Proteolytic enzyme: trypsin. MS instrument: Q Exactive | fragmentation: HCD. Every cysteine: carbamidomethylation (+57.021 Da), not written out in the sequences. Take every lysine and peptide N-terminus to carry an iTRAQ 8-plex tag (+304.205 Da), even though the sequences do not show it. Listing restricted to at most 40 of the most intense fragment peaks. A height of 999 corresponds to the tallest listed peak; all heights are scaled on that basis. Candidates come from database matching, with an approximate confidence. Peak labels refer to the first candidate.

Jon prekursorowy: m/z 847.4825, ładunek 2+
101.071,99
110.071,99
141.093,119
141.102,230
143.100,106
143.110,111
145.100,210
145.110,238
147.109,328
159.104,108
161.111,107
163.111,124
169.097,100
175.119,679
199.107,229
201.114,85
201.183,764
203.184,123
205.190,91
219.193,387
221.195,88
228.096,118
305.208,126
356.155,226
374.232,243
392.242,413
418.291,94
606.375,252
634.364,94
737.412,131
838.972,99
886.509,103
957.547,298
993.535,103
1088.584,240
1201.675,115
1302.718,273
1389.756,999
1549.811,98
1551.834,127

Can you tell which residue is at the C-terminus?
Arginine (R).

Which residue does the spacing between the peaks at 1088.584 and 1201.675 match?
Gap of 113.091 observed, consistent with residue mass 113.084 for leucine or isoleucine (L/I).

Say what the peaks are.
101.07 imm(Q); 175.12 y1; 392.24 b1; 606.38 b3; 737.41 b4; 838.97 prec-NH3 2+; 886.51 y8; 957.55 y9; 993.54 b7; 1088.58 y10; 1201.68 y11; 1302.72 y12

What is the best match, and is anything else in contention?
STLMAGQVVSLQR
Certainty: 99%